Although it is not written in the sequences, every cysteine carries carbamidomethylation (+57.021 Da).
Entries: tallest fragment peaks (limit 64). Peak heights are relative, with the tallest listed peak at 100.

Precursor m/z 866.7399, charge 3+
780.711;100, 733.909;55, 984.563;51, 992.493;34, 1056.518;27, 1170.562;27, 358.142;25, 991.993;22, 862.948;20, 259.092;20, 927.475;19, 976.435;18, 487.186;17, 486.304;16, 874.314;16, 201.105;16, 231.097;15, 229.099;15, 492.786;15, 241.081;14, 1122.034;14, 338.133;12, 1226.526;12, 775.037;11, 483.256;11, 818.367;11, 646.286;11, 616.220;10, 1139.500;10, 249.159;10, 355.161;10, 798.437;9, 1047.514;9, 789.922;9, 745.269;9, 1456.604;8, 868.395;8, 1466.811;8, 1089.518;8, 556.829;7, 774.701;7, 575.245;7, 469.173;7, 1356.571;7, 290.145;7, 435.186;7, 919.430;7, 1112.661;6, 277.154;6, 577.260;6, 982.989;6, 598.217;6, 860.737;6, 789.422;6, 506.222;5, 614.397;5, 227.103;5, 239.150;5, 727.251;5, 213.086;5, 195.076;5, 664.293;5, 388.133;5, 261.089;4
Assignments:
y4 486.30
y5 614.40
y8 984.56
y8 2+ 492.79
y9 1112.66
y9 2+ 556.83
y12 1466.81
y12 2+ 733.91
y13 2+ 798.44
y14 2+ 862.95
y15 2+ 927.48
y16 2+ 991.99
y17 2+ 1056.52
y18 2+ 1122.03
y19 2+ 1170.56
y19 3+ 780.71
b2 259.09
b4 487.19
b5 616.22
b6 745.27
b7 874.31
y13-H2O 2+ 789.42
y13-NH3 2+ 789.92
y16-H2O 2+ 982.99
y17-H2O 2+ 1047.51
b2-H2O 241.08
b3-H2O 338.13
b4-H2O 469.17
b5-H2O 598.22
b6-H2O 727.25
a2 231.10
precursor-H2O 3+ 860.74
internal-PM-CO 201.11
internal-EP 227.10
internal-PM 229.10
internal-ME 261.09
internal-PEQ 355.16
internal-EPM 358.14
internal-EEE 388.13
internal-PEQK 483.26
y16 2+ 13C 992.49
ID: EEPMEEEEEPEQKPCLKPTLR (confident)
Chemical formula: C109H176N28O41S2
Precursor mass error: -0.4 ppm
Backbone bonds with an ion: 12 of 20
From protein: RNA-binding protein 25 (RBM25, P49756)
Location: 598-618
Taxon: Homo sapiens
Neutral mass: 2597.198 Da
Order taken from the database: P10-Q12, P14-L16, P18-R21

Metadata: The sample is from Homo sapiens. Protease for the digest: trypsin. The fragments were produced by HCD.